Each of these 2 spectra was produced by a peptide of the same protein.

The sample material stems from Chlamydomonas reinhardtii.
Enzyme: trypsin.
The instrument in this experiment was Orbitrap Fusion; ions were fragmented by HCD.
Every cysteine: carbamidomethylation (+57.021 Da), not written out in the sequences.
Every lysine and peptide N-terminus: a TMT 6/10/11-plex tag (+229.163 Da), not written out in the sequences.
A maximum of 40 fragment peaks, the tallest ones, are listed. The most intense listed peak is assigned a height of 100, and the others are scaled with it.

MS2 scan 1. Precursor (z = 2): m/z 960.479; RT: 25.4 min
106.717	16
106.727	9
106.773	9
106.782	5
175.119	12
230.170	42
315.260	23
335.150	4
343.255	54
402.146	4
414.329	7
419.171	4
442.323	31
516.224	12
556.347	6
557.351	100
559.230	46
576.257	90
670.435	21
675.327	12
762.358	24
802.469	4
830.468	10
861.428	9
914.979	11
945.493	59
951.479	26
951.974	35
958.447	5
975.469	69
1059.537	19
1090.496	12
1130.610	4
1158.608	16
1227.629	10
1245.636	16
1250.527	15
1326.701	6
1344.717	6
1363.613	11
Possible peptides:
1. LVDLCDNVSVPGSCR: near certain, 99%
Assigned peaks: 175.119 is y1, 230.170 is intact tag, 315.260 is a1, 335.150 is y2, 343.255 is b1, 402.146 is PGSC internal, 414.329 is a2, 442.323 is b2, 557.351 is b3, 559.230 is y5-NH3, 576.257 is y5, 670.435 is b4, 675.327 is y6, 762.358 is y7, 802.469 is a5, 830.468 is b5, 861.428 is y8, 945.493 is b6, 951.479 is parent-H2O²⁺, 951.974 is parent-NH3²⁺, 958.447 is y9-NH3, 975.469 is y9, 1059.537 is b7, 1090.496 is y10, 1130.610 is a8, 1158.608 is b8, 1227.629 is b9-H2O, 1245.636 is b9, 1250.527 is y11, 1326.701 is b10-H2O, 1344.717 is b10, 1363.613 is y12

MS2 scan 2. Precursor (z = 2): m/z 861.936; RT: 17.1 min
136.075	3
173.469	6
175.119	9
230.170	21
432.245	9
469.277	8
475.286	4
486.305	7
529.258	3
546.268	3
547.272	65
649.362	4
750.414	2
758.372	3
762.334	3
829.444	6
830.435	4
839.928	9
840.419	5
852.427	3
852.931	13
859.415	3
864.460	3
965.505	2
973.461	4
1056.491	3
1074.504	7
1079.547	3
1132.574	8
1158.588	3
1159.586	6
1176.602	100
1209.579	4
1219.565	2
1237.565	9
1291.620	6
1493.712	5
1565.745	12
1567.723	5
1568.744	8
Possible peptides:
1. W[+15.9949]DPNTNTYPTLR: very likely, 90%
Assigned peaks: 136.075 is imm(Y), 175.119 is y1, 230.170 is intact tag, 432.245 is b1, 469.277 is y4-NH3, 486.305 is y4, 529.258 is b2-H2O, 547.272 is b2, 649.362 is y5, 750.414 is y6, 758.372 is b4, 852.931 is parent-H2O²⁺, 859.415 is b5, 864.460 is y7, 965.505 is y8, 973.461 is b6, 1056.491 is b7-H2O, 1074.504 is b7, 1079.547 is y9, 1158.588 is y10-H2O, 1176.602 is y10, 1209.579 is a8, 1219.565 is b8-H2O, 1237.565 is b8, 1291.620 is y11

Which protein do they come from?
Pherophorin domain-containing protein (CHLRE_17g710300v5, A0A2K3CPL3).

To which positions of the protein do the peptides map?
LVDLCDNVSVPGSCR (182-196), WDPNTNTYPTLR (359-370).

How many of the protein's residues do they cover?
The protein has 763 residues and they cover 27 of them (4%).